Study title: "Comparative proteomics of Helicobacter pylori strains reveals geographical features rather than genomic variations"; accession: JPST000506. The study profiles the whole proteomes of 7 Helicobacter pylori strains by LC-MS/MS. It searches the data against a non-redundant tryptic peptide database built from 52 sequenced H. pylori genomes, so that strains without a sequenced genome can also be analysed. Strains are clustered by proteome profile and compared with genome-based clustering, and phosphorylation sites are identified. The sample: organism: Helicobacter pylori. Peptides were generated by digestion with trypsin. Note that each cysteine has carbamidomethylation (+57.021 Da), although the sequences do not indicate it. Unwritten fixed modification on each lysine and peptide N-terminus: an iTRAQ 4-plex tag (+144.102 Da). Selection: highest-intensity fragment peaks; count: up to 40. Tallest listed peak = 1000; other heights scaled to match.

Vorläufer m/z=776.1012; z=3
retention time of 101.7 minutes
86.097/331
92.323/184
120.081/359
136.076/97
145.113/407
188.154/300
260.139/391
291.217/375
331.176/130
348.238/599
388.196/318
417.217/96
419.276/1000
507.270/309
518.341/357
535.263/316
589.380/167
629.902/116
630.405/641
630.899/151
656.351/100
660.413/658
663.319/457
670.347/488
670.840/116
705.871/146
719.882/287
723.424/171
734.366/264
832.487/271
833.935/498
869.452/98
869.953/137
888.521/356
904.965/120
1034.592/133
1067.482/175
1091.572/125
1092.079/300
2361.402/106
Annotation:
y1 +K 291.22
y2 +G 348.24
y3 +A 419.28
y4 +V 518.34
y5 +A 589.38
y6 +A 660.41
y8 +LD 888.52
y10^2+ +KV 630.41
y12^2+ +AD 723.42
y14^2+ +AF 832.49
b1 +D 260.14
b2 +A 331.18
b3 +G 388.20
b4 +F 535.26
b5 +Q 663.32
b6 +A 734.37
b9 +FAD 1067.48
b10^2+ +K 670.35
b11^2+ +V 719.88
b13^2+ +LD 833.94
b14^2+ +A 869.45
b15^2+ +A 904.97
a4 507.27
imm L/I 86.10
imm F 120.08
b14^2+ M+1 869.95
Candidates:
* DAGFQAFADKVLDAAVAGK (0.99)
Modified residues: only the fixed ones
Elemental formula: C97[13C]9H168N25[15N]3O30
Theoretical neutral mass: 2325.2694 Da
Precursor mass error: +5.3 ppm
Backbone bonds with an ion: 16 of 18
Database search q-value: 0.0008
Observed mass: 2325.282 Da
Residues whose order the peaks leave open: A8-D9, L12-D13